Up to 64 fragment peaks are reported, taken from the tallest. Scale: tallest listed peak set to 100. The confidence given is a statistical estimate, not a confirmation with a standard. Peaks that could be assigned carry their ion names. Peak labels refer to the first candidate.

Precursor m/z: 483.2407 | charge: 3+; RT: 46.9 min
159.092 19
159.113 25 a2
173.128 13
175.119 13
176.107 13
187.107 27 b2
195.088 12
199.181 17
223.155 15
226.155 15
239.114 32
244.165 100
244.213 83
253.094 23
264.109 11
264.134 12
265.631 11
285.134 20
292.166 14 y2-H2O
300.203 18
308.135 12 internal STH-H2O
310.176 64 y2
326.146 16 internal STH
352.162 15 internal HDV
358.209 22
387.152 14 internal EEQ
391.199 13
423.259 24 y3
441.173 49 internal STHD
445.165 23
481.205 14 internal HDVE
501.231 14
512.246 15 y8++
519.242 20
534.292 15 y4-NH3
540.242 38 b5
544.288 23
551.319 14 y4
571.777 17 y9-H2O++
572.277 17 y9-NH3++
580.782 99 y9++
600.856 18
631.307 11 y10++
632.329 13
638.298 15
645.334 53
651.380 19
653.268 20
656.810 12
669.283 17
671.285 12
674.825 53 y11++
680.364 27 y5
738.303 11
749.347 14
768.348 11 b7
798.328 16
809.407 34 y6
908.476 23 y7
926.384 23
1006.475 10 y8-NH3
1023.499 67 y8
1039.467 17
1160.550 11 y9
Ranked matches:
- VSTHDVEEQLYK, probability 0.99
Chemical formula: C63H98N16O23
Calculated mass: 1446.6991 Da
Precursor mass error: +0.8 ppm
Bond coverage: 10 of 11
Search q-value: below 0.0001
Organism: Entamoeba histolytica
Observed mass: 1446.700 Da

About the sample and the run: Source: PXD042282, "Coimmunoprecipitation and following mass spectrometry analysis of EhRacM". Organism of origin: Entamoeba histolytica HM-1:IMSS. Experimental condition: strain: HM-1:IMSS; material: trophozoites; genotype: HA-EhRacM overexpression; treatment: DSP crosslinking; medium: BIS medium; extract: anti-HA co-immunoprecipitation eluate. enzyme=trypsin. Instrument of acquisition: Orbitrap Fusion Lumos.